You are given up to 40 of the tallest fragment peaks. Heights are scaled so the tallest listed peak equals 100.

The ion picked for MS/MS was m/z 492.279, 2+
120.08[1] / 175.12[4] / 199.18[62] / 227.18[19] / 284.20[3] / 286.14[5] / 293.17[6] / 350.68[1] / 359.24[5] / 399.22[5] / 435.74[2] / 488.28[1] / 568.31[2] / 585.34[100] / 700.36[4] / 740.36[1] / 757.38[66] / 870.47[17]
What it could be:
- ILGDPEALR - confident
Chemical formula: C43H74N12O14 | Calculated mass: 982.5447 Da | Cleavages seen: 7 of 8 | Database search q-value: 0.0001 | Residues the ladder does not order: A7-L8
Peaks accounted for: y1 = 175.12, y3 = 359.24, y4 = 488.28, y5 = 585.34, y5++ = 293.17, y6 = 700.36, y6++ = 350.68, y7 = 757.38, y8 = 870.47, y8++ = 435.74, b2 = 227.18, b3 = 284.20, b4 = 399.22, y5-NH3 = 568.31, y7-NH3 = 740.36, a2 = 199.18, internal-LGD = 286.14

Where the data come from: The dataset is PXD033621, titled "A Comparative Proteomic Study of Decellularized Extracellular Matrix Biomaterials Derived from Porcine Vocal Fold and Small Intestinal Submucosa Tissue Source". Species sampled: Sus scrofa. Experimental condition: material: small intestinal submucosa; treatment: decellularized (commercial). Proteolysis was carried out with trypsin. Which instrument? Orbitrap Fusion.